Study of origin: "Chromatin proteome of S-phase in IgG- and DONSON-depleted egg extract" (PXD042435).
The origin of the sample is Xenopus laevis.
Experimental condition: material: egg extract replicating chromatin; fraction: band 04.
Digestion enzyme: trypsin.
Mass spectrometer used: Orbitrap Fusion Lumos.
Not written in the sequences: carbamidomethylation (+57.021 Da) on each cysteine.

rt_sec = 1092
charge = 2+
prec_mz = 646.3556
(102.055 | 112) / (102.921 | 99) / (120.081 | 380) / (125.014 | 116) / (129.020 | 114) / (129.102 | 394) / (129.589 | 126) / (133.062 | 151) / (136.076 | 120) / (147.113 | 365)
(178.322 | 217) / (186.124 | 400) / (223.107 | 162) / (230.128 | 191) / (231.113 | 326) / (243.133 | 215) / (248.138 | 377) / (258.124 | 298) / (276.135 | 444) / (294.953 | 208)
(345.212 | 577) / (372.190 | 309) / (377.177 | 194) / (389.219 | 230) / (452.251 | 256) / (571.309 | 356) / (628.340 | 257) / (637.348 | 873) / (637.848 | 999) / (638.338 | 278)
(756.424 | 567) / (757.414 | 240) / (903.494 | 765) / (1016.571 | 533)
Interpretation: QFLFGKPEPTK
Confidence: 0.99
PTMs: none
Chemical formula: C62H94N14O16
Calculated monoisotopic mass: 1290.6972 Da
Neutral mass: 1290.697 Da
Explained peaks:
m/z 102.06: immonium E
m/z 120.08: immonium F
m/z 129.10: y1-H2O
m/z 147.11: y1
m/z 186.12: internal-GK
m/z 248.14: a2
m/z 258.12: b2-H2O
m/z 276.14: b2
m/z 345.21: y3
m/z 372.19: b3-NH3
m/z 389.22: b3
m/z 452.25: y8++
m/z 571.31: y5
m/z 637.35: parent-H2O++
m/z 637.85: parent-NH3++
m/z 756.42: y7
m/z 903.49: y8
m/z 1016.57: y9